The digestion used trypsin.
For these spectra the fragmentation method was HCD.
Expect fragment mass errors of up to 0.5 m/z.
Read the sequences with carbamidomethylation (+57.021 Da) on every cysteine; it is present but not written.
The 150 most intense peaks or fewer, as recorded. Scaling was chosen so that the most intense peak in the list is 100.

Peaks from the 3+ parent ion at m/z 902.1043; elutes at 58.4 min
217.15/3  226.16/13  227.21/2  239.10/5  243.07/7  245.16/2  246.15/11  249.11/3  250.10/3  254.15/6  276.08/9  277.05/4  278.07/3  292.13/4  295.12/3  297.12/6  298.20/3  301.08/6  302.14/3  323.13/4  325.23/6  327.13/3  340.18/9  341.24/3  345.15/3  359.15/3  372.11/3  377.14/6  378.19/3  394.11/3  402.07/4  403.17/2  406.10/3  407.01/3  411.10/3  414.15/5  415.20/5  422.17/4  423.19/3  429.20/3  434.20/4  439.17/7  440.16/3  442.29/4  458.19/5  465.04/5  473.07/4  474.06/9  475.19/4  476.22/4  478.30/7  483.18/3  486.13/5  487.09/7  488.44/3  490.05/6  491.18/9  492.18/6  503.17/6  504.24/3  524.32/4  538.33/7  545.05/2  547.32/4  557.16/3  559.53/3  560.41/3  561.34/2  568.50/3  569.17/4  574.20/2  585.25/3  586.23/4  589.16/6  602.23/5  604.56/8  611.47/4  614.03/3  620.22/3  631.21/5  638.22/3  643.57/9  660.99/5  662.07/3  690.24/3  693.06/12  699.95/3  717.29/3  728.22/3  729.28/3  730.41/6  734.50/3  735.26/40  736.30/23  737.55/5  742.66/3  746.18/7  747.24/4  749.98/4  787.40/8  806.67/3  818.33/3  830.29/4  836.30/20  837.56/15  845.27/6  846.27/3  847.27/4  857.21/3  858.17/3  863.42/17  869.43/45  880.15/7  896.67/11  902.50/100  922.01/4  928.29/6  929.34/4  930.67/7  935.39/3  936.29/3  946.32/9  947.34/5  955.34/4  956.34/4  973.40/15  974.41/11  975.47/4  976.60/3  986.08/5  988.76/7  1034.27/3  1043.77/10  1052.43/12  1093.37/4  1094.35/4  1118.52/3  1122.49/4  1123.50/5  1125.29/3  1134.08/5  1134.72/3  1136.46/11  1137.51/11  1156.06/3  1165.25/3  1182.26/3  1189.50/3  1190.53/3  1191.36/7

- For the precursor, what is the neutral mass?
  It is 2703.291 Da, since (m/z − 1.00728) × 3 gives that value.

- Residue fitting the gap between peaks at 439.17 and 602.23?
  The gap comes to 163.06. The residue that fits is tyrosine (Y), residue mass 163.06.

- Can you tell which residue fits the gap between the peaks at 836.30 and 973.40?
  The residue mass of histidine (H) is 137.06, which matches the gap of 137.10.

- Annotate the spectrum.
  377.14 [y3+], 434.20 [y4+], 491.18 [y5+], 638.22 [y6+], 735.26 [y7+], 836.30 [y8+], 973.40 [y9+], 1136.46 [y10+], 660.99 [y12++], 930.67 [y16++], 1052.43 [y18++], 869.43 [y23+++], 254.15 [b3+], 439.17 [b5+], 602.23 [b6+], 845.27 [b8+], 946.32 [b9+], 1093.37 [b10+], 717.29 [y7-H2O+], 818.33 [y8-H2O+], 1189.50 [y11-H2O+], 928.29 [b9-H2O+], 297.12 [a4+], 246.15 [y2+ or y5++], 474.06 [y5-NH3+ or b9++], 440.16 [b5+ M+1], 736.30 [y7+ M+1], 846.27 [b8+ M+1], 947.34 [b9+ M+1], 974.41 [y9+ M+1]

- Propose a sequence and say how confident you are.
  {"VPGANYQDTFQYLAYHTPFGGMVK": 0.98}